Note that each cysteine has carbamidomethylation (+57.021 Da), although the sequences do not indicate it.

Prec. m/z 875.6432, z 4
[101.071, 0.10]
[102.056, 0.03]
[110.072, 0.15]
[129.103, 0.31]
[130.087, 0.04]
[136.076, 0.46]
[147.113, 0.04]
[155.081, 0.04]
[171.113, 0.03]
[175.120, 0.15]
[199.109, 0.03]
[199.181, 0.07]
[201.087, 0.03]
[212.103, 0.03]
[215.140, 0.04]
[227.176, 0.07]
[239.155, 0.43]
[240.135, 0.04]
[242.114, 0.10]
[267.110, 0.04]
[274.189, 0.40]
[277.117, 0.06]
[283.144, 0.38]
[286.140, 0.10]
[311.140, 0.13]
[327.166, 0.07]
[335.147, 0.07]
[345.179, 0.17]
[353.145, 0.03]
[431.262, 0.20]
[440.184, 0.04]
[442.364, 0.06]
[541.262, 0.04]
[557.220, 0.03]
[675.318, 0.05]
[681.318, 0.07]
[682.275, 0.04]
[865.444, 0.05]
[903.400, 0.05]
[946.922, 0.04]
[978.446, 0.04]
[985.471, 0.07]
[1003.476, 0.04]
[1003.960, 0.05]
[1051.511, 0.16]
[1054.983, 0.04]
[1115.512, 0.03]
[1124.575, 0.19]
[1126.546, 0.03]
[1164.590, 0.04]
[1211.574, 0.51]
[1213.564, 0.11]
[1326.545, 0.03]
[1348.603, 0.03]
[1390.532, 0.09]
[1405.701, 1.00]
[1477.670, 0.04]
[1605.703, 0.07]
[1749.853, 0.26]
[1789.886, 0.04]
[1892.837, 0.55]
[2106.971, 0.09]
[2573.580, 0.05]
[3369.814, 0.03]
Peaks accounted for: 102.056 = imm. E, 110.072 = imm. H, 136.076 = imm. Y, 175.120 = y1, 283.144 = a2, 311.140 = b2, 440.184 = b3, 903.400 = b8, 946.922 = y18++, 985.471 = y9, 1003.476 = y19++, 1211.574 = y11, 1477.670 = y13, 1605.703 = y15, 1892.837 = y18, 2106.971 = y20
Rank 1: YFESTGAFTAGNM[+15.9949]TISAEGAEHPEGSHAEISER
Probability: 0.90
Alternatives: none found
Elemental formula: C148H219N41O56S; Error: +4.8 ppm; Share of listed intensity explained: 36%; Bonds covered: 11 of 32; Protein: OmpA-like domain-containing protein (HMPREF9195_00102, A0AA87TFZ3); Location: 128-160; Precursor neutral mass: 3498.544 Da; Residues the ladder does not order: Y1-F2, S4-F8, T9-M13, S16-E18, G19-A20, E21-H22, P23-E24, G25-E32

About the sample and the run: Experimental condition: organism: Treponema sp. T19; material: cell pellet. Digestion protease: trypsin. Mass spectrometer used: Q Exactive.